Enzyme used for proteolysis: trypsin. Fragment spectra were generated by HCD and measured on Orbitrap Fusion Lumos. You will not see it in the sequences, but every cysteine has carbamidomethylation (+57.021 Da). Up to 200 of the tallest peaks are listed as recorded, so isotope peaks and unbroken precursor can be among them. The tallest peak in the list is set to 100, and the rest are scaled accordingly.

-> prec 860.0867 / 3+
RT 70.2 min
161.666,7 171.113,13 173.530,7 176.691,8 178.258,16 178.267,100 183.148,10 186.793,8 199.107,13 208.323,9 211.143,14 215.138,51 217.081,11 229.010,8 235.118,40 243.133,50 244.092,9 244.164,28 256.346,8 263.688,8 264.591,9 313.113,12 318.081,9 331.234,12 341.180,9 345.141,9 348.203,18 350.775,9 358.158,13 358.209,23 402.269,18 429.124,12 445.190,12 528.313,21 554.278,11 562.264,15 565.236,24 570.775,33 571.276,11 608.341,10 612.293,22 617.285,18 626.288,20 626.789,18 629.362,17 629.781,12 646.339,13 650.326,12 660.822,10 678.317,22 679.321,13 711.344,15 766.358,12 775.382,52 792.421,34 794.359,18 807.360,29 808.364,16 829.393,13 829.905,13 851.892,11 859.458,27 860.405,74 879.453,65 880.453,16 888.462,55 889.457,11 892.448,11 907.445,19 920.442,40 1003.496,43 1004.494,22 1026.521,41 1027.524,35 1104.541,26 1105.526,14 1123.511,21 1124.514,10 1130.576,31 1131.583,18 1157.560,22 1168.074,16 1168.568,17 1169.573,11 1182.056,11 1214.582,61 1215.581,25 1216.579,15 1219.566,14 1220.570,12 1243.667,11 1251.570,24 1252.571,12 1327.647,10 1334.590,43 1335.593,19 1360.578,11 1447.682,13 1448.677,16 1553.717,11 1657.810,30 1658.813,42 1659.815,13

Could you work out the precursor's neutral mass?
Take the m/z, subtract 1.00728, multiply what remains by 3, and you get 2577.238 Da.

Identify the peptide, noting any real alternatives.
TPGTWNHITDQIGMFSYTGLNPK
Estimated probability: 99%
Also possible: n/a

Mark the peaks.
171.113 → a2
199.107 → b2
244.164 → y2
341.180 → y3-NH3
345.141 → int(TDQ)
358.209 → y3
528.313 → y5
562.264 → b10²⁺
570.775 → y10-NH3²⁺
571.276 → y10-NH3²⁺+i
617.285 → b11-H2O²⁺
626.288 → b11²⁺
626.789 → b11²⁺+i
629.362 → y6
711.344 → b13²⁺
766.358 → a7
792.421 → y7
794.359 → b7
879.453 → y8
880.453 → y8+i
907.445 → b8
1026.521 → y9
1027.524 → y9+i
1123.511 → b10
1124.514 → b10+i
1157.560 → y10
1182.056 → y21-NH3²⁺
1214.582 → y11
1215.581 → y11+i
1216.579 → y11+2i
1251.570 → b11
1252.571 → b11+i
1553.717 → y14-NH3
Probable second peptide in the scan: IEDSQPHIPLIDDTDLEEDAALK, charge 3, m/z 859.75; its peaks: b2 243.133, y3 331.234, b3 358.158, y4 402.269, b4 445.190, y6 646.339, y7 775.382, b7 807.360, y8 888.462, b8 920.442, y9 1003.496, y10 1104.541, b10 1130.576, y11 1219.566, b11 1243.667, y12 1334.590, y13 1447.682, y15 1657.810